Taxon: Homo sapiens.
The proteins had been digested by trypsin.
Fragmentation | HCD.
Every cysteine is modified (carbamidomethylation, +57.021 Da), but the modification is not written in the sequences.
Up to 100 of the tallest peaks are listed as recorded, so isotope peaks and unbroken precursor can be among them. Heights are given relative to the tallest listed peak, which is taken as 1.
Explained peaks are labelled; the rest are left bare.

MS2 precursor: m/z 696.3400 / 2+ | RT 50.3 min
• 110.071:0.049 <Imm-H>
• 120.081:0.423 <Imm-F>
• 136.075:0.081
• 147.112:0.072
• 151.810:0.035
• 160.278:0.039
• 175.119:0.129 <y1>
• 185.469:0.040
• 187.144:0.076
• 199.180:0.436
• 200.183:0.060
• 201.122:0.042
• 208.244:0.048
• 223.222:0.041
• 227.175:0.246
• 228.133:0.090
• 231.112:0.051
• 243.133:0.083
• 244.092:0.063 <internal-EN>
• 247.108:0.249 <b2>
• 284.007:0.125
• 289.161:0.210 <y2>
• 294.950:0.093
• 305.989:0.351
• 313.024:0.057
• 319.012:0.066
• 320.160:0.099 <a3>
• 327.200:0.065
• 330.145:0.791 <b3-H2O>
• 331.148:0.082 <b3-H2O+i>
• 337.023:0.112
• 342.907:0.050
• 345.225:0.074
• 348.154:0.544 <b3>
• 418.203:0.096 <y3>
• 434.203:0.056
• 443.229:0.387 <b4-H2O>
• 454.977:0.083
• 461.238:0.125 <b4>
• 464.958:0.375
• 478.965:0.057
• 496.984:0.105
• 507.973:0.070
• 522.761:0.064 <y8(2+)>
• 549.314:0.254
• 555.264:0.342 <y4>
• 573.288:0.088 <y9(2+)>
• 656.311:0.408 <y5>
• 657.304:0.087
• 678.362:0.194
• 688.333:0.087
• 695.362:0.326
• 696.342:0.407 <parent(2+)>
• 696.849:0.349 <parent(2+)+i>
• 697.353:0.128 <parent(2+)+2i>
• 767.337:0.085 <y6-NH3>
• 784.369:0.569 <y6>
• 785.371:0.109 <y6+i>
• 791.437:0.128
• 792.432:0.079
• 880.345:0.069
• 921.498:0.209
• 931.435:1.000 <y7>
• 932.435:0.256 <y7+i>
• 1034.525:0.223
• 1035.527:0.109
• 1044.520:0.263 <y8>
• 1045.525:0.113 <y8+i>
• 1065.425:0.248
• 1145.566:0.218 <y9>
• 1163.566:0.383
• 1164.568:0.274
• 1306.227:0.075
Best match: (ac)-GFTLFQTHENR (confident, 99%)
Formula: C62H90N18O19
Explained intensity: 56%
Organism: Homo sapiens
Order taken from the database: G1-F2